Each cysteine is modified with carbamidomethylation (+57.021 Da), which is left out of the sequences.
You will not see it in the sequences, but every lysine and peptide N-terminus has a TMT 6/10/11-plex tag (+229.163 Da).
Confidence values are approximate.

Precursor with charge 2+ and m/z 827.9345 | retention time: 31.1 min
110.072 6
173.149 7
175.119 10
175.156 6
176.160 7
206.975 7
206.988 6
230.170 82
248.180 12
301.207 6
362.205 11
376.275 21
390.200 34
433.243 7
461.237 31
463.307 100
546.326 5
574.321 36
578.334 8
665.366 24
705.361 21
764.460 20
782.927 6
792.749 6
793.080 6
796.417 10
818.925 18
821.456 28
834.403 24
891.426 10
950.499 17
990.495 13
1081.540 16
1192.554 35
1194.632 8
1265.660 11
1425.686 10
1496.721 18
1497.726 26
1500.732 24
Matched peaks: y1 at 376.275, y2 at 463.307, y3 at 578.334, y4 at 665.366, y6 at 821.456, y7 at 950.499, y8 at 1081.540, y9 at 1194.632, y10 at 1265.660, b1 at 390.200, b2 at 461.237, b3 at 574.321, b4 at 705.361, b5 at 834.403, b6 at 891.426, b7 at 990.495, b9 at 1192.554, a1 at 362.205, a2 at 433.243, a3 at 546.326, prec-H2O++ at 818.925, tag ion at 230.170
Best hit: CALMEGVSDSK
P(correct): 0.99
PTMs: only the fixed ones
Mass error: +4.4 ppm
Matched intensity: 74%
Bond coverage: 10 of 10
Protein: ABC transporter domain-containing protein (DQK91_05370, A0A6P1ZLV0)
Location: 648-658

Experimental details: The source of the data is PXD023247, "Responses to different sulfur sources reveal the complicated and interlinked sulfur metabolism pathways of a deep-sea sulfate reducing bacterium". The sample was prepared from Oceanidesulfovibrio marinus. The protease here was trypsin. Precursors were fragmented using HCD; instrument: Q Exactive Plus.